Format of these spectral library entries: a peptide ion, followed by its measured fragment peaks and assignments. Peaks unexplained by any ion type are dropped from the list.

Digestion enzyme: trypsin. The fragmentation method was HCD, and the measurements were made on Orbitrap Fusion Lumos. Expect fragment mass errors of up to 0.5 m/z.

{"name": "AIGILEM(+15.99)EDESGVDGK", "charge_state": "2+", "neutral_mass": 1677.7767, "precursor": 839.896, "mz": [242.2, 1324.6, 1211.5, 562.3, 1082.5, 1325.7, 327.3, 355.3, 319.2, 157.1, 185.1, 1212.5, 935.5, 691.4, 1083.5, 806.4, 475.3, 204.2, 936.4, 1494.7, 187.1, 563.4, 1193.6, 302.1, 662.8, 692.4, 673.4, 1495.7, 597.4, 440.3, 917.5], "intensity": [100, 86, 72, 66, 66, 55, 55, 54, 49, 47, 45, 41, 40, 39, 38, 32, 32, 29, 24, 23, 23, 20, 20, 20, 19, 17, 17, 17, 16, 14, 14], "ann": ["b3", "y12", "y11", "y6", "y10", "y12 iso1", "a4", "b4", "y3", "a2", "b2", "y11 iso1", "y9", "y7", "y10 iso1", "y8", "y5", "y2", "y9 iso1", "y14", "y2-NH3", "y6 iso1", "y11-H2O", "y3-NH3", "y12++", "y7 iso1", "y7-H2O", "y14 iso1", "b6", "a5", "y9-H2O"]}
How sure: almost certain